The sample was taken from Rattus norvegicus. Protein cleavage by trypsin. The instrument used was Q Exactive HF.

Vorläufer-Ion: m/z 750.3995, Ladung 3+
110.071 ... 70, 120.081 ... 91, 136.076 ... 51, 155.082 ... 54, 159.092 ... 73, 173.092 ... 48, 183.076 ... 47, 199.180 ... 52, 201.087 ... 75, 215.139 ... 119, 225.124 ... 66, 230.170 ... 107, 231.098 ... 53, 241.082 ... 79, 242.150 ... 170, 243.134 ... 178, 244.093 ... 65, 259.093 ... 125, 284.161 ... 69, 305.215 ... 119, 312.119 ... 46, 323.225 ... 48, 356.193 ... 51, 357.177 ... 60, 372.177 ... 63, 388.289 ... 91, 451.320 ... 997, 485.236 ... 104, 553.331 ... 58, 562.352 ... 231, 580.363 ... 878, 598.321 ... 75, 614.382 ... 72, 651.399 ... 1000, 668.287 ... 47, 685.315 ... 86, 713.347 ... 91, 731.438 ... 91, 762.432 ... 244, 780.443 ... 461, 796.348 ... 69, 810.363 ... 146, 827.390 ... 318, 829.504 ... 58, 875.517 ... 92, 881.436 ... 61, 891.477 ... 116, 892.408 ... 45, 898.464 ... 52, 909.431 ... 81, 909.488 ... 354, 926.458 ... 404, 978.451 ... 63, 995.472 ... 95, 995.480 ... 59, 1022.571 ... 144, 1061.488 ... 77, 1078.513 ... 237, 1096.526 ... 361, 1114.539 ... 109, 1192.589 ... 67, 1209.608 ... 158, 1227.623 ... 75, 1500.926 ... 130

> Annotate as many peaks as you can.
m/z 451.320: y1 +K(+304.21)
m/z 580.363: y2 +E
m/z 651.399: y3 +A
m/z 780.443: y4 +E
m/z 909.488: y5 +E
m/z 1022.571: y6 +L
m/z 242.150: b2 +LQ
m/z 356.193: b3 +N
m/z 485.236: b4 +E
m/z 598.321: b5 +L
m/z 713.347: b6 +D
m/z 827.390: b7 +N
m/z 926.458: b8 +V
m/z 1114.539: b10 +ST
m/z 1227.623: b11 +L
m/z 562.352: y2-H2O
m/z 762.432: y4-H2O
m/z 891.477: y5-H2O
m/z 225.124: b2-NH3
m/z 810.363: b7-NH3
m/z 909.431: b8-NH3
m/z 995.480: b9-H2O
m/z 1096.526: b10-H2O
m/z 1209.608: b11-H2O
m/z 898.464: a8
m/z 173.092: internal EA-CO
m/z 183.076: internal EA-H2O
m/z 201.087: internal EA
m/z 215.139: internal TL
m/z 231.098: internal EE-CO
m/z 241.082: internal EE-H2O
m/z 243.134: internal EL
m/z 244.093: internal NE
m/z 259.093: internal EE
m/z 357.177: internal NEL
m/z 372.177: internal LEE
m/z 305.215: whole tag

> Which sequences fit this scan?
LQNELDNVSTLLEEAEK(+304.21) - almost certain, 99%

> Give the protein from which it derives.
Myosin-10 (Myh10, Q9JLT0), residues 1285 to 1301.